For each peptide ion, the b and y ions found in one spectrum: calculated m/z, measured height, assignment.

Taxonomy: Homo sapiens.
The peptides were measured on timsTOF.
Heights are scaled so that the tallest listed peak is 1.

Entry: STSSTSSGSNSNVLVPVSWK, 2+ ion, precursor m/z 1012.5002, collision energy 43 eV
1. 333.192:0.95 [y2]
2. 616.345:0.90 [y5]
3. 715.414:0.52 [y6]
4. 782.316:1.00 [b9]
5. 828.498:0.43 [y7]
6. 896.359:0.76 [b10]
7. 1242.684:0.39 [y11]
8. 1386.738:0.37 [y13]
9. 1408.655:0.29 [b15]
10. 1604.776:0.54 [b17]

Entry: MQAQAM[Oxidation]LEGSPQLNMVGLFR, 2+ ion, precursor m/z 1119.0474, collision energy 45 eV
1. 322.187:0.58 [y2]
2. 459.202:0.92 [b4]
3. 492.293:0.92 [y4]
4. 530.239:1.00 [b5]
5. 591.361:0.40 [y5]
6. 677.275:0.48 [b6]
7. 790.359:0.66 [b7]
8. 919.401:0.53 [b8]
9. 976.423:0.36 [b9]
10. 1063.455:0.60 [b10]
11. 1174.640:0.62 [y10]
12. 1318.694:0.32 [y12]
13. 1401.650:0.38 [b13]
14. 1447.736:0.71 [y13]

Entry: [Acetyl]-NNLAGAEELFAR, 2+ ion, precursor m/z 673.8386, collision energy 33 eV
1. 271.104:0.22 [b2]
2. 384.188:0.20 [b3]
3. 393.224:0.14 [y3]
4. 455.225:0.09 [b4]
5. 506.309:0.16 [y4]
6. 512.246:0.14 [b5]
7. 635.351:0.29 [y5]
8. 712.326:0.13 [b7]
9. 764.394:0.53 [y6]
10. 835.431:0.19 [y7]
11. 841.369:0.11 [b8]
12. 892.452:0.23 [y8]
13. 963.489:1.00 [y9]
14. 1076.573:0.11 [y10]
15. 1172.558:0.14 [b11]

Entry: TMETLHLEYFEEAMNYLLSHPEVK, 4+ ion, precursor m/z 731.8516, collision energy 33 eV
1. 246.181:0.50 [y2]
2. 413.710:0.75 [b7^2]
3. 472.277:0.50 [y4]
4. 478.231:1.00 [b8^2]
5. 543.303:0.78 [y9^2]
6. 559.763:0.48 [b9^2]
7. 600.325:0.41 [y10^2]
8. 609.336:0.33 [y5]
9. 633.297:0.50 [b10^2]
10. 665.845:0.66 [y11^2]
11. 696.367:0.41 [y6]
12. 701.363:0.37 [y12^2]
13. 713.329:0.66 [b6]
14. 762.340:0.37 [b12^2]
15. 765.885:0.55 [y13^2]
16. 797.858:0.25 [b13^2]
17. 809.452:0.50 [y7]
18. 826.413:0.31 [b7]
19. 830.406:0.67 [y14^2]
20. 903.940:0.42 [y15^2]
21. 922.536:0.37 [y8]
22. 955.455:0.28 [b8]
23. 985.472:0.67 [y16^2]
24. 1049.993:0.39 [y17^2]
25. 1085.599:0.44 [y9]
26. 1106.535:0.48 [y18^2]
27. 1118.519:0.52 [b9]
28. 1199.642:0.48 [y10]
29. 1265.587:0.45 [b10]
30. 1394.630:0.31 [b11]
31. 1530.762:0.27 [y13]

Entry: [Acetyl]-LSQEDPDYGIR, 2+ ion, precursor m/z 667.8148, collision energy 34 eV
1. 345.224:0.67 [y3]
2. 371.193:0.52 [b3]
3. 500.235:0.70 [b4]
4. 508.288:0.50 [y4]
5. 615.262:0.35 [b5]
6. 623.315:0.35 [y5]
7. 720.367:1.00 [y6]
8. 835.394:0.87 [y7]
9. 964.437:0.81 [y8]
10. 990.405:0.21 [b8]
11. 1047.427:0.31 [b9]
12. 1092.496:0.71 [y9]
13. 1160.511:0.19 [b10]
14. 1179.528:0.26 [y10]

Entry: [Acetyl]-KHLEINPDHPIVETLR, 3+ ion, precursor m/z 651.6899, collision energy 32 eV
1. 288.203:0.33 [y2]
2. 308.172:0.25 [b2]
3. 389.216:0.62 [b6^2]
4. 389.251:0.29 [y3]
5. 414.253:0.33 [y7^2]
6. 421.256:0.33 [b3]
7. 482.782:0.62 [y8^2]
8. 495.256:0.71 [b8^2]
9. 518.293:0.13 [y4]
10. 563.786:0.44 [b9^2]
11. 588.822:1.00 [y10^2]
12. 617.362:0.49 [y5]
13. 645.844:0.24 [y11^2]
14. 663.382:0.38 [b5]
15. 702.386:0.49 [y12^2]
16. 730.446:0.38 [y6]
17. 766.907:0.39 [y13^2]
18. 777.425:0.24 [b6]
19. 823.449:0.79 [y14^2]
20. 827.499:0.81 [y7]
21. 833.433:0.33 [b14^2]
22. 891.979:0.11 [y15^2]
23. 964.557:0.22 [y8]
24. 989.505:0.20 [b8]
25. 1126.564:0.55 [b9]
26. 1176.637:0.13 [y10]
27. 1290.680:0.14 [y11]

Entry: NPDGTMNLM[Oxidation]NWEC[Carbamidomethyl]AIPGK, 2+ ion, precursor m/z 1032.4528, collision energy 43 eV
1. 301.187:1.00 [y3]
2. 327.130:0.46 [b3]
3. 384.151:0.43 [b4]
4. 414.271:0.37 [y4]
5. 485.199:0.48 [b5]
6. 485.308:0.29 [y5]
7. 616.240:0.16 [b6]
8. 730.282:0.38 [b7]
9. 774.381:0.13 [y7]
10. 843.367:0.25 [b8]
11. 960.461:0.32 [y8]
12. 990.402:0.27 [b9]
13. 1074.504:0.19 [y9]
14. 1104.445:0.31 [b10]
15. 1221.539:0.22 [y10]
16. 1334.623:0.16 [y11]
17. 1579.707:0.40 [y13]
18. 1650.635:0.26 [b14]

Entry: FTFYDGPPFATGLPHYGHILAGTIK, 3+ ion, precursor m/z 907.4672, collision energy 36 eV
1. 249.123:0.51 [b2]
2. 396.192:0.78 [b3]
3. 418.266:0.21 [y4]
4. 489.303:0.53 [y5]
5. 559.255:0.79 [b4]
6. 602.387:0.21 [y6]
7. 605.341:0.47 [y11^2]
8. 653.867:0.68 [y12^2]
9. 674.282:0.47 [b5]
10. 710.409:0.35 [y13^2]
11. 715.471:0.30 [y7]
12. 731.304:0.32 [b6]
13. 738.920:0.23 [y14^2]
14. 789.444:0.28 [y15^2]
15. 824.893:0.37 [b15^2]
16. 824.962:0.28 [y16^2]
17. 828.356:0.32 [b7]
18. 852.530:0.36 [y8]
19. 898.496:0.43 [y17^2]
20. 906.425:0.38 [b16^2]
21. 909.552:0.40 [y9]
22. 934.936:0.18 [b17^2]
23. 947.023:0.32 [y18^2]
24. 995.549:1.00 [y19^2]
25. 1024.060:0.35 [y20^2]
26. 1060.007:0.40 [b19^2]
27. 1072.615:0.26 [y10]
28. 1081.573:0.38 [y21^2]
29. 1116.549:0.40 [b20^2]
30. 1143.515:0.19 [b10]
31. 1163.105:0.38 [y22^2]
32. 1180.579:0.36 [b22^2]
33. 1209.674:0.53 [y11]
34. 1236.639:0.70 [y23^2]
35. 1287.163:0.30 [y24^2]
36. 1287.644:0.32 [b24^2]
37. 1306.727:0.30 [y12]
38. 1414.668:0.11 [b13]

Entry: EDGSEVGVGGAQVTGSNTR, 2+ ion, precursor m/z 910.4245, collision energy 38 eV
1. 389.130:0.48 [b4]
2. 390.210:0.32 [y3]
3. 477.242:0.32 [y4]
4. 518.173:0.40 [b5]
5. 534.263:0.42 [y5]
6. 617.241:0.56 [b6]
7. 635.311:0.79 [y6]
8. 674.263:0.51 [b7]
9. 734.379:0.67 [y7]
10. 773.331:0.36 [b8]
11. 830.353:0.49 [b9]
12. 862.438:0.18 [y8]
13. 887.374:0.48 [b10]
14. 933.475:1.00 [y9]
15. 958.411:0.25 [b11]
16. 990.496:0.31 [y10]
17. 1047.518:0.34 [y11]
18. 1086.470:0.42 [b12]
19. 1146.586:0.26 [y12]
20. 1185.538:0.26 [b13]
21. 1203.608:0.24 [y13]
22. 1286.586:0.35 [b14]
23. 1302.676:0.26 [y14]
24. 1544.682:0.16 [b17]

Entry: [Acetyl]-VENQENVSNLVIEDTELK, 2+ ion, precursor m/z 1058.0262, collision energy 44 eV
1. 260.197:0.14 [y2]
2. 271.129:0.23 [b2]
3. 385.172:0.24 [b3]
4. 389.239:0.24 [y3]
5. 490.287:0.30 [y4]
6. 513.230:0.23 [b4]
7. 605.314:0.28 [y5]
8. 642.273:0.71 [b5]
9. 734.357:0.75 [y6]
10. 756.316:0.53 [b6]
11. 847.441:0.79 [y7]
12. 855.384:1.00 [b7]
13. 942.416:0.23 [b8]
14. 946.509:0.20 [y8]
15. 1056.459:0.17 [b9]
16. 1059.593:0.14 [y9]
17. 1169.543:0.17 [b10]
18. 1173.636:0.23 [y10]
19. 1260.668:0.30 [y11]
20. 1268.612:0.10 [b11]
21. 1359.737:0.07 [y12]
22. 1381.696:0.11 [b12]
23. 1473.780:0.22 [y13]
24. 1510.738:0.07 [b13]
25. 1602.822:0.05 [y14]